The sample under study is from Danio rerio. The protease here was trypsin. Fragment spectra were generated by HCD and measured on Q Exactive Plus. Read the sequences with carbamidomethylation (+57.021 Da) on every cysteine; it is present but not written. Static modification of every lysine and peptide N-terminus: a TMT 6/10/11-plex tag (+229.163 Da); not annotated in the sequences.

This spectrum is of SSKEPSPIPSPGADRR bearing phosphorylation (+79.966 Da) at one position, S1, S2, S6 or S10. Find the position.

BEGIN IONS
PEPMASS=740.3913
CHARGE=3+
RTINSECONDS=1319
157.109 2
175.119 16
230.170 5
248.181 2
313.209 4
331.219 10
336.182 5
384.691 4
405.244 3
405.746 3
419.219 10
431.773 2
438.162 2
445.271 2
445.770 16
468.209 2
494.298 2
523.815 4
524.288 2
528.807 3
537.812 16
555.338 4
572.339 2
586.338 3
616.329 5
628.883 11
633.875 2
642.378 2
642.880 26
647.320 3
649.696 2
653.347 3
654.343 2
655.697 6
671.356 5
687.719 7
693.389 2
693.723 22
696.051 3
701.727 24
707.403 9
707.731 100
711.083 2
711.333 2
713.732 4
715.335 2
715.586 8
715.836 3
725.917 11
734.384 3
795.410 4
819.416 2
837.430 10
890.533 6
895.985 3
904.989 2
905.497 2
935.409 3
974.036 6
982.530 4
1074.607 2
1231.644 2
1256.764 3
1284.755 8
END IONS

So it is S10: SSKEPSPIPS(ph)PGADRR. Take b6++ at 537.812, b8++ at 642.880 and b8 at 1284.755: this evidence fits S10 and not S6. What is seen for b4++ at 445.770, b6++ at 537.812 and b8++ at 642.880 fits S10 and does not fit S2. There is a fit between b4++ at 445.770, b6++ at 537.812 and b8++ at 642.880 and S10, and none between b4++ at 445.770, b6++ at 537.812 and b8++ at 642.880 and S1.

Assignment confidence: 99%
Explained peaks: 175.119 -> y1 +R, 331.219 -> y2 +R, 671.356 -> y6, 336.182 -> y6++, 935.409 -> y8 +PS(ph), 468.209 -> y8++, 890.533 -> b4, 445.770 -> b4++, 494.298 -> b5++ +P, 1074.607 -> b6 +S, 537.812 -> b6++, 586.338 -> b7++ +P, 1284.755 -> b8 +I, 642.880 -> b8++, 157.109 -> y1-H2O, 313.209 -> y2-H2O, 653.347 -> y6-H2O, 837.430 -> y8-H3PO4, 419.219 -> y8-H3PO4++, 524.288 -> y10-H3PO4++, 1231.644 -> y12-H3PO4, 616.329 -> y12-H3PO4++, 528.807 -> b6-H2O++, 633.875 -> b8-H2O++, 725.917 -> b10-H3PO4++, 895.985 -> b14-H3PO4++, 974.036 -> b15-H3PO4++, 1256.764 -> a8, 707.731 -> precursor-H3PO4+++, 734.384 -> precursor-H2O+++, 230.170 -> cleaved tag